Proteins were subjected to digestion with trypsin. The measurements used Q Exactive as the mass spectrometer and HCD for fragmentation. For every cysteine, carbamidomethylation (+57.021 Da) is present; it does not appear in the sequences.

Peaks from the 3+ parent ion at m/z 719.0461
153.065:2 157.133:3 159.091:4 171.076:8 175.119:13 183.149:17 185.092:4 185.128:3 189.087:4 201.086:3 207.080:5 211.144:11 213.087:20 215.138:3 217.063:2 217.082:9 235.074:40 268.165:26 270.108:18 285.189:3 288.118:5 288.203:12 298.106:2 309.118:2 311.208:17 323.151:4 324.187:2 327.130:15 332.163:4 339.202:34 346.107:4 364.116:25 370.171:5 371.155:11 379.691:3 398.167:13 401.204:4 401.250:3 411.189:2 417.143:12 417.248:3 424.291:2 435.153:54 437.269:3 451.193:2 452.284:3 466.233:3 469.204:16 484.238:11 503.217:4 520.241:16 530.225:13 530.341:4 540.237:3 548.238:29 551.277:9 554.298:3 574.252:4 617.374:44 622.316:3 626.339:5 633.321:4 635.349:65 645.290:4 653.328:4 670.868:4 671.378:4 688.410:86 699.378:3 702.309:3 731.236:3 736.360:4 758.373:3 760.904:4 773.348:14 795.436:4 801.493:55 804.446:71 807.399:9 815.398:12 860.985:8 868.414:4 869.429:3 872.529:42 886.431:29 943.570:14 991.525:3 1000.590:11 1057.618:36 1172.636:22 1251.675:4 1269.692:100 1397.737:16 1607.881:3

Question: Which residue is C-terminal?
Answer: Residue: arginine (R).

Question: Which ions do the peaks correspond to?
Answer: 1269.69 (y12); 688.41 (y5); 804.45 (y16^2); 635.35 (y12^2); 801.49 (y6); 435.15 (b4); 617.37 (y4); 872.53 (y7); 235.07 (b2); 1057.62 (y10); 339.20 (internal-PLGA); 886.43 (b9); 548.24 (b5); 268.17 (internal-PLG); 364.12 (b3); 1172.64 (y11); 213.09 (internal-PD); 270.11 (internal-PDG); 183.15 (internal-LP-CO); 469.20 (internal-PDGGAA); 520.24 (a5); 1397.74 (y14); 327.13 (internal-PDGG); 943.57 (y8); 398.17 (internal-PDGGA); 530.23 (b5-H2O); 175.12 (y1); 417.14 (b4-H2O); 288.20 (y2); 815.40 (b8); 211.14 (internal-LP); 484.24 (b5-CH4SO); 1000.59 (y9); 371.16 (b4-CH4SO); 217.08 (internal-SE); 551.28 (internal-PLGAPD); 860.99 (y17^2); 171.08 (b2-CH4SO); 626.34 (y12-H2O^2); 288.12 (internal-SEA); 207.08 (a2); 189.09 (internal-SE-CO); 1251.68 (y12-H2O); 530.34 (y3); 401.20 (internal-SEAL); 670.87 (y13^2); 645.29 (b6); 346.11 (b3-H2O); 795.44 (y16-H2O^2); 185.09 (internal-PD-CO); 671.38 (y5-NH3); 868.41 (b9-H2O); 201.09 (internal-EA); 401.25 (y6^2); 758.37 (b7); 1607.88 (y16); 157.13 (internal-AL-CO); 699.38 (y14^2); 185.13 (internal-AL); 217.06 (b2-H2O)

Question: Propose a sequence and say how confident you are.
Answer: M[Oxidation]SEALPLGAPDGGAALASK[GG]LR
P(correct): 0.99